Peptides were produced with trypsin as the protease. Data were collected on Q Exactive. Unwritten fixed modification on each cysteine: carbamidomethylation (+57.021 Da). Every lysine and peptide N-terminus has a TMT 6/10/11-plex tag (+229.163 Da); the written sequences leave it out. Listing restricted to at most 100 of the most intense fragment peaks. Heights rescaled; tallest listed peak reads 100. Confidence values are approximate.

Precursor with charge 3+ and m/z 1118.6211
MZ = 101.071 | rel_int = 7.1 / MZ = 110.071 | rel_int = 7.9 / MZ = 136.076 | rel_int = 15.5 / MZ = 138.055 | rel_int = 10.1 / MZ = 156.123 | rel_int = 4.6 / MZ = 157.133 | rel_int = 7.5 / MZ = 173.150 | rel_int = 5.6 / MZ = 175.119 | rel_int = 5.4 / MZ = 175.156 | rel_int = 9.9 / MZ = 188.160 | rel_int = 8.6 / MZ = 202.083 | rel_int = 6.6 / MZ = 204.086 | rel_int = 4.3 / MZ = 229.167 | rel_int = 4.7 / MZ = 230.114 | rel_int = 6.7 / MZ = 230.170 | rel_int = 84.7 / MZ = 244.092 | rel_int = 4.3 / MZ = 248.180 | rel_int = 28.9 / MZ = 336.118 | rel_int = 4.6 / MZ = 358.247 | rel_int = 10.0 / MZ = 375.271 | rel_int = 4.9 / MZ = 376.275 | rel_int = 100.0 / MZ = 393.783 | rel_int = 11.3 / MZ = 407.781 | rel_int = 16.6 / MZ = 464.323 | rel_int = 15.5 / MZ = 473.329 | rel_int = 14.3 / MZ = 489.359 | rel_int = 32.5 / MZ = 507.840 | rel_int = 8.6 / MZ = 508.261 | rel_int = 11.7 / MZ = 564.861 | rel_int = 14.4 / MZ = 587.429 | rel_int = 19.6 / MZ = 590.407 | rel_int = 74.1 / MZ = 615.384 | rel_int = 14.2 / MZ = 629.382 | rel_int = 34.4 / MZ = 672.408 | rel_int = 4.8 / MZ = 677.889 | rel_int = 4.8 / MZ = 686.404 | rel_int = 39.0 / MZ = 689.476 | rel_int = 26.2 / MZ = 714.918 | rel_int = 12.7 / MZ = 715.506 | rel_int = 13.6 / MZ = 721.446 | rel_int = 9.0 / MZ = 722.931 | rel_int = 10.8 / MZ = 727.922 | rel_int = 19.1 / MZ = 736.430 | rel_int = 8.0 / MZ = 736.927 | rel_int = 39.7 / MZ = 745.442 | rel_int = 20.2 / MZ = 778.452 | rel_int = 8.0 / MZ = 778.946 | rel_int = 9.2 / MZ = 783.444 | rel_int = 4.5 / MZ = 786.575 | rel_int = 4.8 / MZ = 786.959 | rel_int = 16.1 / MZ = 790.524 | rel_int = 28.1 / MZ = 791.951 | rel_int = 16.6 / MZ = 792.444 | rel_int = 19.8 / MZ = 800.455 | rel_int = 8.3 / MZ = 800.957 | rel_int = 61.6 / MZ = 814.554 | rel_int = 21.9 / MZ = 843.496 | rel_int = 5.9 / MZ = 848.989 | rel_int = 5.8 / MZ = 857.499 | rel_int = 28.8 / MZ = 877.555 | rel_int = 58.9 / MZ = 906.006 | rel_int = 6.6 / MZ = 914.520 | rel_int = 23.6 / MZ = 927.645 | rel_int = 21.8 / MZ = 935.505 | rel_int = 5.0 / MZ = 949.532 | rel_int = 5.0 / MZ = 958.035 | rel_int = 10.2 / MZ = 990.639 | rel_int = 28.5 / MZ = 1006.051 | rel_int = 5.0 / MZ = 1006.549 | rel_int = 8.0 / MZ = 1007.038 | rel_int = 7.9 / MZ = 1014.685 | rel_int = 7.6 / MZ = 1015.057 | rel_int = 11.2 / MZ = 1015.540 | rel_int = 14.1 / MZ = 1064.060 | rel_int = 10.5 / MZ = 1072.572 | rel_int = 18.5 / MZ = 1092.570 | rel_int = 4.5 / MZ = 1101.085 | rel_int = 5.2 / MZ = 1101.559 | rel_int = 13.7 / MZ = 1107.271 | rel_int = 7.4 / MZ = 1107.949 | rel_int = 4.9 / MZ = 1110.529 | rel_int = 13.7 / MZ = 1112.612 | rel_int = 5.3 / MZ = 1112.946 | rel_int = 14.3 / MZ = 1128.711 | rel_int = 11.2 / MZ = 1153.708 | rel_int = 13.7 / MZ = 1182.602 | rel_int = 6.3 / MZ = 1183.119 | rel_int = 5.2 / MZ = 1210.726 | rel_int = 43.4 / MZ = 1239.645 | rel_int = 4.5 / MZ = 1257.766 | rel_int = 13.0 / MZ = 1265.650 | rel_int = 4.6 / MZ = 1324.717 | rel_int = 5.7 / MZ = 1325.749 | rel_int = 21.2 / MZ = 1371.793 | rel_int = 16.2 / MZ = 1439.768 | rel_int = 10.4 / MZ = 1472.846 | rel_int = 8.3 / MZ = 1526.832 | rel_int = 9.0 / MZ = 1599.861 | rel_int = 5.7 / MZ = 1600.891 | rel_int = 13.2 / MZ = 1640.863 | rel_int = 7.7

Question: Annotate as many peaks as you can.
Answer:
376.275 → y1
489.359 → y2
590.407 → y3
689.476 → y4
790.524 → y5
877.555 → y6
990.639 → y7
1153.708 → y8
1210.726 → y9
1325.749 → y10
1526.832 → y12
1640.863 → y13
587.429 → b1
358.247 → b2++
814.554 → b3
407.781 → b3++
927.645 → b4
464.323 → b4++
507.840 → b5++
1128.711 → b6
564.861 → b6++
1257.766 → b7
629.382 → b7++
1371.793 → b8
686.404 → b8++
1472.846 → b9
736.927 → b9++
800.957 → b10++
857.499 → b11++
914.520 → b12++
958.035 → b13++
1015.057 → b14++
1072.572 → b15++
1101.085 → b16++
677.889 → b8-NH3++
727.922 → b9-H2O++
791.951 → b10-H2O++
792.444 → b10-NH3++
848.989 → b11-NH3++
906.006 → b12-NH3++
1006.051 → b14-H2O++
1006.549 → b14-NH3++
1064.060 → b15-NH3++
1092.570 → b16-NH3++
1112.612 → precursor-H2O+++
1112.946 → precursor-NH3+++
202.083 → internal SN
230.114 → internal TQ
244.092 → internal NE
336.118 → internal N[+0.9840]GY
101.071 → imm. Q
136.076 → imm. Y
230.170 → whole tag

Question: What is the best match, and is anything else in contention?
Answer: KQVLSNENTQLNSNN[+0.9840]GYLSTVTIK
Probability correct: 0.99

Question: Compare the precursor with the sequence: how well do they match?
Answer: Calculation gives m/z 1118.6222, hence an error of -1.0 ppm.

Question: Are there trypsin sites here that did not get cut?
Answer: 1, C-terminal to K1.

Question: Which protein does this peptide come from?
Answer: Complement C3 (C3, Q2UVX4), residues 66 to 89.